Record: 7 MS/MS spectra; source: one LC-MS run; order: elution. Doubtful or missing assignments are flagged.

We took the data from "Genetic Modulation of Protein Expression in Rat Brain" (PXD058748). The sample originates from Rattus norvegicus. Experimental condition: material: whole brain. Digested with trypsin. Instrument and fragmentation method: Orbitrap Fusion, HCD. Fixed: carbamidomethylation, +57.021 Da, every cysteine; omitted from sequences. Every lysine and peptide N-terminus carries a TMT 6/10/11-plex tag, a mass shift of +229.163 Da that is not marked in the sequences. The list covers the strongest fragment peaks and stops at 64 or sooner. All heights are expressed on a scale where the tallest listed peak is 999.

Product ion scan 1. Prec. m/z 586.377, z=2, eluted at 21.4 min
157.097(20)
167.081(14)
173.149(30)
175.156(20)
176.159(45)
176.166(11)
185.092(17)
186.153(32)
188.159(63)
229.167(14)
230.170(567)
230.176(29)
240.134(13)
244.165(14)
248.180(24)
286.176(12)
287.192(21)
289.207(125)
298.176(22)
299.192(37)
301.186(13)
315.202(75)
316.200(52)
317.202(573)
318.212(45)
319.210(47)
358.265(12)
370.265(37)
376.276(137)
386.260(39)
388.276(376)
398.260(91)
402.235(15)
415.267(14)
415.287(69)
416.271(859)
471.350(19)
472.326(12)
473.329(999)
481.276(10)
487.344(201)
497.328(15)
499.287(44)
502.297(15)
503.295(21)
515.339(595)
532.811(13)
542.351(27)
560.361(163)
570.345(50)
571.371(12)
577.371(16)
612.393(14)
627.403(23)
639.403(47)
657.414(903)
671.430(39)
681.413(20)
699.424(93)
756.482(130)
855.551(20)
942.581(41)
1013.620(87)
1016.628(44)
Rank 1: TLAPSPK [less likely, 30%]; something unlisted [more likely than not, 70%]
Peaks accounted for:
ion	m/z
internal PS-CO	157.097
internal PS-H2O	167.081
internal PS	185.092
intact tag	230.170
y1-H2O	358.265
y1	376.276
y2	473.329
a3	487.344
b3-H2O	497.328
b3	515.339
y3-H2O	542.351
y3	560.361
precursor-H2O^2+	577.371
b4	612.393
y4-H2O	639.403
y4	657.414
a5	671.430
b5-H2O	681.413
b5	699.424

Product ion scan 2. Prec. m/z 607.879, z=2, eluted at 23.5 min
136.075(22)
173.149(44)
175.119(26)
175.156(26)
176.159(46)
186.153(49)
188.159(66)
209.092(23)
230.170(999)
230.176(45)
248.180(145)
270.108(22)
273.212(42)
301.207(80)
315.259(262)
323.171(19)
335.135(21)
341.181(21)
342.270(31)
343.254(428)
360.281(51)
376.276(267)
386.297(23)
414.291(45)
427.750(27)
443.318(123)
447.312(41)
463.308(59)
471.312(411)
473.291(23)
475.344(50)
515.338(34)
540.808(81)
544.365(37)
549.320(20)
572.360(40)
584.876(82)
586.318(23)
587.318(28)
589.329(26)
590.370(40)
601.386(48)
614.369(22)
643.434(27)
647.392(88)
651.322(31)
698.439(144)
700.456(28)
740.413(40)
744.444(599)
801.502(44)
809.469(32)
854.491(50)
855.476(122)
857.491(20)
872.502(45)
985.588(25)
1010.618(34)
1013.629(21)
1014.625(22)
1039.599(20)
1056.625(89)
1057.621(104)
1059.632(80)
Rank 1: LQPSSPK [less likely, 35%]; something unlisted [more likely than not, 65%]
Peaks accounted for:
ion	m/z
intact tag	230.170
a1	315.259
b1	343.254
y1	376.276
y6-H2O^2+	427.750
a2	443.318
b2	471.312
y4	647.392
y5	744.444
y6-H2O	854.491
y6-NH3	855.476
y6	872.502

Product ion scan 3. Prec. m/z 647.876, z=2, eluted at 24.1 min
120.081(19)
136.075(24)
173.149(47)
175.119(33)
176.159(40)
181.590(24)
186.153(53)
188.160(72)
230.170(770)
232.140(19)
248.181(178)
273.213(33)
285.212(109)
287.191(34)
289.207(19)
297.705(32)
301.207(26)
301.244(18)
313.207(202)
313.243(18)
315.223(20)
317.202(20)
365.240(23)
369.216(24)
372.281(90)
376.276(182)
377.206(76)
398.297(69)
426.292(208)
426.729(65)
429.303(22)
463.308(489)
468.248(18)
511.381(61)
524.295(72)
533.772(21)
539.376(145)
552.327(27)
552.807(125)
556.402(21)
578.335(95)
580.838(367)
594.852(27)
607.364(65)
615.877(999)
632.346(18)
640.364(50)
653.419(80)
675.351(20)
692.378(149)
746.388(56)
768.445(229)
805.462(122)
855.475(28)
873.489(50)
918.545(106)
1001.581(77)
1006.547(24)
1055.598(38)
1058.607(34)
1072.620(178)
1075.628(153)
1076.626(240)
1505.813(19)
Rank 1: M[+15.9949]LLNDSK [highly likely, 95%]
Peaks accounted for:
ion	m/z
intact tag	230.170
y1	376.276
b1	377.206
b2-CH4SO	426.292
y2	463.308
b3-CH4SO	539.376
y3	578.335
precursor-CH4SO^2+	615.877
b4-CH4SO	653.419
y4-NH3	675.351
y4	692.378
b5-CH4SO	768.445
y5	805.462
b6-CH4SO	855.475
y6	918.545

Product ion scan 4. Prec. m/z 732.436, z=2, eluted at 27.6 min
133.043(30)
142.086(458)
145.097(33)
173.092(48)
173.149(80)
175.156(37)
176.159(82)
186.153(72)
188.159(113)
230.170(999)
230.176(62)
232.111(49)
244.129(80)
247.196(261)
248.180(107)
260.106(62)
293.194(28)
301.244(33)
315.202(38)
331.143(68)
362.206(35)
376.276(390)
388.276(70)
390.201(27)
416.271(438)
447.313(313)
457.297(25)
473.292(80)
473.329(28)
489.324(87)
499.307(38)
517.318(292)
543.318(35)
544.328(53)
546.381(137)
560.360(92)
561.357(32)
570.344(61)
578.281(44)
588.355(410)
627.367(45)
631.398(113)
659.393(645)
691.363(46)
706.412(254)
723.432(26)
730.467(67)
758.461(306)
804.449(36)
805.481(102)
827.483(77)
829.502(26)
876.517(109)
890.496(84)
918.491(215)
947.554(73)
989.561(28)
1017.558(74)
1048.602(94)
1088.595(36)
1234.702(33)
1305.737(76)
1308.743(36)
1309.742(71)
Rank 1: VQTSIAVCK [less likely, 35%]; something unlisted [more likely than not, 65%]
Peaks accounted for:
ion	m/z
imm. C(cam)	133.043
intact tag	230.170
a1	301.244
y1	376.276
b2	457.297
b4-H2O	627.367
y4	706.412
precursor-H2O^2+	723.432
a5	730.467
b5	758.461
b6	829.502
y7-H2O	989.561
b8	1088.595
Probable co-eluting peptide: CSTILVQGK/2 at m/z 732.44, with y3 561.357, b3 578.281, b4 691.363, b5 804.449

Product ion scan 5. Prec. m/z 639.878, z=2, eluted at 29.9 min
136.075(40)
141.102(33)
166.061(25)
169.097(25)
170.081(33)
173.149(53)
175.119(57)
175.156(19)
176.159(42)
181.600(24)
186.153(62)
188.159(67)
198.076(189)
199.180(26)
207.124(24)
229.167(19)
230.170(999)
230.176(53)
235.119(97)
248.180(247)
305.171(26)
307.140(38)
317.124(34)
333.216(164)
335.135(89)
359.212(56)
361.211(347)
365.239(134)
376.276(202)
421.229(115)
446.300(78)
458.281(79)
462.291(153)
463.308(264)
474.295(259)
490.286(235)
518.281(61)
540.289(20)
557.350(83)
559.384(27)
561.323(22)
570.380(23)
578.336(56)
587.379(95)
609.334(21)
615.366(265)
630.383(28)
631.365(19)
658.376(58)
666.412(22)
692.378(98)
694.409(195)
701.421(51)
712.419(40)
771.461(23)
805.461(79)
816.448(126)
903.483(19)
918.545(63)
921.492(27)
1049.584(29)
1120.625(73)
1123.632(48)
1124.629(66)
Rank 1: MLLNDSK [highly likely, 90%]
Peaks accounted for:
ion	m/z
intact tag	230.170
a1	333.216
b1	361.211
y1	376.276
a2	446.300
y2	463.308
b2	474.295
a3	559.384
y3	578.336
b3	587.379
precursor-NH3^2+	631.365
y4	692.378
b4	701.421
y5	805.461
b5	816.448
b6	903.483
y6	918.545

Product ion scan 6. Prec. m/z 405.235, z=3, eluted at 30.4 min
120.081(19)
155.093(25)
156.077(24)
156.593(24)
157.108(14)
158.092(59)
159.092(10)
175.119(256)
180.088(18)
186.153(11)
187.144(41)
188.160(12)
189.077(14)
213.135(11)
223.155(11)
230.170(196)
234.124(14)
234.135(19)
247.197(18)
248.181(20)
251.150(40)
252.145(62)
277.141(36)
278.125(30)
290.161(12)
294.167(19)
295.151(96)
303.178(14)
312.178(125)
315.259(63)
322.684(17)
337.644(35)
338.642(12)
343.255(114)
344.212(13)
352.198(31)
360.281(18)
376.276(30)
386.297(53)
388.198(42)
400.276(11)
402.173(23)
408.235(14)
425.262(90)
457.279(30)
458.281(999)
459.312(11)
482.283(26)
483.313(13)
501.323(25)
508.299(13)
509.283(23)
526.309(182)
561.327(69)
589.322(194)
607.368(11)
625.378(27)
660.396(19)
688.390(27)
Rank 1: LDMVTLHR [almost certain, 98%]
Peaks accounted for:
ion	m/z
y2^2+	156.593
y1-H2O	157.108
y1-NH3	158.092
y1	175.119
y3^2+	213.135
internal LH-CO	223.155
intact tag	230.170
internal LH	251.150
y2-H2O	294.167
y2-NH3	295.151
y2	312.178
a1	315.259
b1	343.255
internal TLH	352.198
y3-NH3	408.235
y3	425.262
b2	458.281
y4-H2O	508.299
y4-NH3	509.283
y4	526.309
a3	561.327
b3	589.322
y5-H2O	607.368
y5	625.378
a4	660.396
b4	688.390

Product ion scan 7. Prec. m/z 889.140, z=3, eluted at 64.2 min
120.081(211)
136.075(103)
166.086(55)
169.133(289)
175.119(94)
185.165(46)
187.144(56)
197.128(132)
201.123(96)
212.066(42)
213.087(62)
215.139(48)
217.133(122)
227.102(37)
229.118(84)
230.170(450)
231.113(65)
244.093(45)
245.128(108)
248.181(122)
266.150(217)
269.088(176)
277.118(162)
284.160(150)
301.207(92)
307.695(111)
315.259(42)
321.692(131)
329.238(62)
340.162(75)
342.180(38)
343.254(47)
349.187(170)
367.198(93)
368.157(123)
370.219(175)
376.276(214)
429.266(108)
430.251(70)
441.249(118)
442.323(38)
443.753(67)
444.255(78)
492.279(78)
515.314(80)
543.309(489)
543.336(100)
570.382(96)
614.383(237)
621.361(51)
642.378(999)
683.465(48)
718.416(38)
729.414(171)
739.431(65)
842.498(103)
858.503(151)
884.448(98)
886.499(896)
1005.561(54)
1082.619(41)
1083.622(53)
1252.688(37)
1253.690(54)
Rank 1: AELWIYLQDADQQLQNMK [more likely than not, 80%]; something unlisted [less likely, 20%]
Peaks accounted for:
ion	m/z
imm. Y	136.075
intact tag	230.170
b1	301.207
y1	376.276
b2	430.251
b3	543.336
y3	621.361
b4	729.414
b5	842.498
b6	1005.561